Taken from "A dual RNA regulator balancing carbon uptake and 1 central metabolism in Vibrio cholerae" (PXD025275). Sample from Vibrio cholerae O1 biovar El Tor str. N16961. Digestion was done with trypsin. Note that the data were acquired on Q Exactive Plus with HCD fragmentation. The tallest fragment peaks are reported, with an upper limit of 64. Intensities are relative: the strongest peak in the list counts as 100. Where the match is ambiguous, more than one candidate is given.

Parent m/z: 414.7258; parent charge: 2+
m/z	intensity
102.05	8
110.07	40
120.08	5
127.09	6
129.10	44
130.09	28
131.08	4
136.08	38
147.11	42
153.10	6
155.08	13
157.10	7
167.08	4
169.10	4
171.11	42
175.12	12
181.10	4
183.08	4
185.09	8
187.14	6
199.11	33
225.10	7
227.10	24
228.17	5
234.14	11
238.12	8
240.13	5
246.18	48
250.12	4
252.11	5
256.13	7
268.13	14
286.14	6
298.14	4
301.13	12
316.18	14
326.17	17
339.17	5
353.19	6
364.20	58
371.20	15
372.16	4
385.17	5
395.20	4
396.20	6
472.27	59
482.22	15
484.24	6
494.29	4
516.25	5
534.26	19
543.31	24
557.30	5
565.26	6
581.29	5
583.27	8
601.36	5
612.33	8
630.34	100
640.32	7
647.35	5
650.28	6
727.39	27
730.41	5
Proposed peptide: TPSAPEVK 99%
Mods: none; Backbone bonds with an ion: 6 of 7; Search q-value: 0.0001; Observed mass: 827.437 Da; Order not fixed by the main ion series: P5-E6
Ions assigned:
630.34,y6
472.27,y4
364.20,y7^2
246.18,y2
129.10,y1-18
147.11,y1
171.11,a2
199.11,b2
130.09,y1-17
727.39,y7
543.31,y5
227.10,int(PE)
326.17,int(PEV)
482.22,int(PSAPE)
268.13,b3-18
185.09,int(PS)
102.05,imm. E
612.33,y6-18
238.12,int(PSA-18)
583.27,b6
256.13,int(PSA)
157.10,int(PS-28)
286.14,b3
565.26,b6-18
385.17,int(SAPE)
339.17,b4-18
228.17,y2-18
581.29,int(PSAPEV)
298.14,int(APE)
181.10,b2-18
167.08,int(PS-18)
169.10,int(AP)